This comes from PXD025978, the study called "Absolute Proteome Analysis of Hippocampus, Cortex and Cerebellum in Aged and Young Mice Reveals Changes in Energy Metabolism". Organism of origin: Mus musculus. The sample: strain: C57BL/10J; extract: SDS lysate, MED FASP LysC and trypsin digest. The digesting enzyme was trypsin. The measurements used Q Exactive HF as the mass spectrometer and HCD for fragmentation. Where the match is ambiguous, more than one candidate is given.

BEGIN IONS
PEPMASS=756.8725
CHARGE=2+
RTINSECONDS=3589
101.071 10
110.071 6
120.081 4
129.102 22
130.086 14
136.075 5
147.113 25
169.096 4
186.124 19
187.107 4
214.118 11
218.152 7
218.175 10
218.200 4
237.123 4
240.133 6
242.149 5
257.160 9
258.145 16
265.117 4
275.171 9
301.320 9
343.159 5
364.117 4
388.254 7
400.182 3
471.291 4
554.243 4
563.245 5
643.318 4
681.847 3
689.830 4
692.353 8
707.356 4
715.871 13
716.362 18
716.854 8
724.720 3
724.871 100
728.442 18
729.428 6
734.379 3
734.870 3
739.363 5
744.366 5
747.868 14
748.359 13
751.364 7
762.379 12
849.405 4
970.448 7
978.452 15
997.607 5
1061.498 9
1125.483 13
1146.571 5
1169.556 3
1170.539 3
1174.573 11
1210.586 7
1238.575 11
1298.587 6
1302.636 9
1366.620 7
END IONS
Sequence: ETERFVSEM(+15.99)LQK (very high)
Molecular formula: C64H105N17O23S
Share of listed intensity explained: 60%
Bond coverage: 7 of 11
Measured neutral mass: 1511.730 Da
Order not fixed by the main ion series: T2-V6
Peaks accounted for: 724.871: precursor-CH4SO(2+) | 147.113: y1 | 129.102: y1-H2O | 258.145: y2-NH3 | 978.452: b8 | 747.868: precursor-H2O(2+) | 130.086: y1-NH3 | 1125.483: b9 | 748.359: precursor-NH3(2+) | 762.379: b6 | 1238.575: b10 | 1174.573: b10-CH4SO | 101.071: Q immonium | 275.171: y2 | 257.160: y2-H2O | 1302.636: b11-CH4SO | 692.353: y11(2+) | 388.254: y3 | 751.364: y6 | 1366.620: b11 | 744.366: b6-H2O | 563.245: b9(2+) | 849.405: b7 | 554.243: b9-H2O(2+) | 120.081: F immonium | 364.117: internal SEM(+15.99) | 471.291: y4-CH4SO | 734.379: a6